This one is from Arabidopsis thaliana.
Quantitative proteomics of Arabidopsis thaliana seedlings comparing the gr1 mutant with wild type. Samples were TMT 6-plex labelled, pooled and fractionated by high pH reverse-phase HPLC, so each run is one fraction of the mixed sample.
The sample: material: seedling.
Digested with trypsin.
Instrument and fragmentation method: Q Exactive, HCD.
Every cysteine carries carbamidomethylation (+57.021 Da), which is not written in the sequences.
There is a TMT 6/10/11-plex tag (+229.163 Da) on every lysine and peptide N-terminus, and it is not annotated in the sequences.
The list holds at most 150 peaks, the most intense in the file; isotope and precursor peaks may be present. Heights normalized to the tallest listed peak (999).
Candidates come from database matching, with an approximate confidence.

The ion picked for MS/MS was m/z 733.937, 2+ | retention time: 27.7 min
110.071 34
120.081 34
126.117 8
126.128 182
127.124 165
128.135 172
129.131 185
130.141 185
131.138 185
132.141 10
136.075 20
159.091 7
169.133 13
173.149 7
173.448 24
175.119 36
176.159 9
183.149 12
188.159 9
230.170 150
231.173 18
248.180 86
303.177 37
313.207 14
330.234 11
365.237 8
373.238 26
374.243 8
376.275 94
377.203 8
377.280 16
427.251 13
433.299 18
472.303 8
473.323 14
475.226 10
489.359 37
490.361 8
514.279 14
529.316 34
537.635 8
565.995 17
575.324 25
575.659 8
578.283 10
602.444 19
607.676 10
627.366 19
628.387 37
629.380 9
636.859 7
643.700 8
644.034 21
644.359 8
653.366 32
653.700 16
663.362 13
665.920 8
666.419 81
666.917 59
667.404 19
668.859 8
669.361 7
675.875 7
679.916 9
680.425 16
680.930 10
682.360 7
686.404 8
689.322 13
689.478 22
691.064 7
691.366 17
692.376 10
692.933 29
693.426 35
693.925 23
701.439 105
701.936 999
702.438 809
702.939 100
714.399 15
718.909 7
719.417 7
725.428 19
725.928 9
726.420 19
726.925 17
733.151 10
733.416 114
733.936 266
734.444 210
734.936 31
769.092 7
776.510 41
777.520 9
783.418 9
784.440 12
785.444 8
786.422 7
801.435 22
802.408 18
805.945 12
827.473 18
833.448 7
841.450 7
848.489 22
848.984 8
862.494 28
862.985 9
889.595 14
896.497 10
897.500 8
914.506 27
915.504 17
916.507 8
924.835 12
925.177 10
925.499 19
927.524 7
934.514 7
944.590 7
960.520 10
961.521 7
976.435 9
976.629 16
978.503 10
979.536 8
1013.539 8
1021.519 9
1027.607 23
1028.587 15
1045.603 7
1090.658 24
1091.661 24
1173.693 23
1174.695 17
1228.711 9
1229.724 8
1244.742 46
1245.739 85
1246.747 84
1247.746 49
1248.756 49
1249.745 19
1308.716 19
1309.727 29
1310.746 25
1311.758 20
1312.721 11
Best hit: M(ox)NSLSSLLK [good, 90%]
Molecular formula: C58[13C]8H117N13[15N]2O19S
Matched intensity: 65%
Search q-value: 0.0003
Observed mass: 1465.859 Da
Residues whose order the peaks leave open: none
What each peak is: 126.117 is tag reporter | 126.128 is tag reporter | 127.124 is tag reporter | 128.135 is tag reporter | 129.131 is tag reporter | 130.141 is tag reporter | 131.138 is tag reporter | 132.141 is tag reporter iso1 | 230.170 is tag ion | 231.173 is tag ion iso1 | 376.275 is y(1) | 377.203 is b(1) | 377.280 is y(1) iso1 | 427.251 is b(2)-CH4SO | 489.359 is y(2) | 490.361 is y(2) iso1 | 514.279 is b(3)-CH4SO | 578.283 is b(3) | 602.444 is y(3) | 627.366 is b(4)-CH4SO | 689.478 is y(4) | 691.366 is b(4) | 701.936 is precursor-CH4SO^2 | 702.438 is precursor-CH4SO^2 iso1 | 702.939 is precursor-CH4SO^2 iso2 | 714.399 is b(5)-CH4SO | 725.428 is precursor-NH3^2 | 725.928 is precursor-NH3^2 iso1 | 733.936 is precursor^2 | 734.444 is precursor^2 iso1 | 776.510 is y(5) | 777.520 is y(5) iso1 | 801.435 is b(6)-CH4SO | 889.595 is y(6) | 976.629 is y(7) | 978.503 is b(7) | 1090.658 is y(8) | 1091.661 is y(8) iso1